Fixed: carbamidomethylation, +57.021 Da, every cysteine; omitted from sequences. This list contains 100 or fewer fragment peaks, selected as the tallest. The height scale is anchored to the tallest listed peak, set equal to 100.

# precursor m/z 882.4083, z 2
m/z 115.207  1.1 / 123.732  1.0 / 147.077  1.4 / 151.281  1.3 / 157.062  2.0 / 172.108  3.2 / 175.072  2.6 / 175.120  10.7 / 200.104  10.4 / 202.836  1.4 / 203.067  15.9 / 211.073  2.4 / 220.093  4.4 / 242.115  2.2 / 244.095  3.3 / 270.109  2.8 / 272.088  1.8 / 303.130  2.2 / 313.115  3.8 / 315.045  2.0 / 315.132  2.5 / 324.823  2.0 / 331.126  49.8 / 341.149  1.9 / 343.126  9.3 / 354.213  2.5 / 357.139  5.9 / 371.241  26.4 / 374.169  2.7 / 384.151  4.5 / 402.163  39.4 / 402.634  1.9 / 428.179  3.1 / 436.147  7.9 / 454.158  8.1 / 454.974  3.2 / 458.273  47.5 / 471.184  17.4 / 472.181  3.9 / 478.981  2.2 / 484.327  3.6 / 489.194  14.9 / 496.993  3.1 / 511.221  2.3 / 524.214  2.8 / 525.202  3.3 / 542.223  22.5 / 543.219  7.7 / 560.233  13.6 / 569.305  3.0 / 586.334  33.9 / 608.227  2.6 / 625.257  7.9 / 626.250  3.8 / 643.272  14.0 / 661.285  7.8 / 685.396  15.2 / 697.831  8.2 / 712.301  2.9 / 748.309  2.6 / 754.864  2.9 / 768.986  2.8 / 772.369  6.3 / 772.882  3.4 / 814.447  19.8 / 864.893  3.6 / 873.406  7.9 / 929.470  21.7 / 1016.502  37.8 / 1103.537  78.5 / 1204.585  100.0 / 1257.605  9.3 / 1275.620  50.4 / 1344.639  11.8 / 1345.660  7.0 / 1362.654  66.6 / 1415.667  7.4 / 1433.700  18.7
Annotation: y11 1204.585; y10 1103.537; y13 1362.654; y12 1275.620; b3 331.126; y4 458.273; b4 402.163; y9 1016.502; y5 586.334; y3 371.241; b6-H2O 542.223; y8 929.470; y7 814.447; y14 1433.700; b5-H2O 471.184; b2 203.067; y6 685.396; b5 489.194; b7-H2O 643.272; b6 560.233; y13-H2O 1344.639; y1 175.120; internal-QA 200.104; y12-H2O 1257.605; precursor-H2O++ 873.406; b7 661.285; y14-H2O 1415.667; y15-H2O++ 772.369; b4-H2O 384.151; b3-H2O 313.115; internal-DQ 244.095; internal-QA-CO 172.108; y5-NH3 569.305; a4 374.169; a2 175.072; b8 748.309; internal-DQA 315.132; y3-NH3 354.213; a3 303.130
Sequence: SDQASATSSDEVQSPVR
Estimated probability: 99%
Competing matches: n/a
Calculated monoisotopic mass: 1762.7969 Da; Precursor mass error: +2.9 ppm; Intensity explained: 85%; Bonds covered: 14 of 16; Protein match: Cyclin-dependent kinase 16 (CDK16, Q00536); Species: Homo sapiens; Observed mass: 1762.802 Da; Order not fixed by the main ion series: S1-D2, P15-V16

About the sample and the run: The specimen is from Homo sapiens. Precursor fragmentation: HCD.